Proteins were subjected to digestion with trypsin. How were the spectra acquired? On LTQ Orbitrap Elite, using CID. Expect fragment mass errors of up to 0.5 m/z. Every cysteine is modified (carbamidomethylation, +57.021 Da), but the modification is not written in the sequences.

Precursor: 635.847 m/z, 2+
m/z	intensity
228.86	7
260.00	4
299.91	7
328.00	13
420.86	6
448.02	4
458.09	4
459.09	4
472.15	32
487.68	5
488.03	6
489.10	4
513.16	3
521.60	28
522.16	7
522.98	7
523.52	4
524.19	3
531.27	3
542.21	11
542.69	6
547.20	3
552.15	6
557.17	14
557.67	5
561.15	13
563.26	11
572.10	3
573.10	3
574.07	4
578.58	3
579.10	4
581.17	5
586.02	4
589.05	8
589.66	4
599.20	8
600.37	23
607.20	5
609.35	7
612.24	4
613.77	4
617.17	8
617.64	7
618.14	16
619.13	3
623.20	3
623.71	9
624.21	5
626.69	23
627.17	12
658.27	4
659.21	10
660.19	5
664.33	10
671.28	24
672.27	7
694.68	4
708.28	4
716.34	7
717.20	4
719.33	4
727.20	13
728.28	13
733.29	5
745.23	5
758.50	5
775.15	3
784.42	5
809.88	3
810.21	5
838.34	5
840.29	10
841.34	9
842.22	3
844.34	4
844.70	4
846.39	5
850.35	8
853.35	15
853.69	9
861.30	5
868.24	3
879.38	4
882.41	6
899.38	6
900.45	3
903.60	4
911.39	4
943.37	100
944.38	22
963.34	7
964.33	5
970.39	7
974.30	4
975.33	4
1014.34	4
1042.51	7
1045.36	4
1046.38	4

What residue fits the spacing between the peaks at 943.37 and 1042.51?
For a gap of 99.14, the match is valine (V), with residue mass 99.07.

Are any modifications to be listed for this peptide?
Modifications to report: none.

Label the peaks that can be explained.
y2 = 260.00, y5 = 531.27, y6 = 618.14, y7 = 733.29, y8 = 846.39, y9 = 943.37, y9^2 = 472.15, y10 = 1042.51, y10^2 = 521.60, b3 = 328.00, prec-H2O^2 = 626.69, y6 13C = 619.13, y9 13C = 944.38

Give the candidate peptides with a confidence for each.
IDVPIDSGVDLK (almost certain, 99%)

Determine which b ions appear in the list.
b3.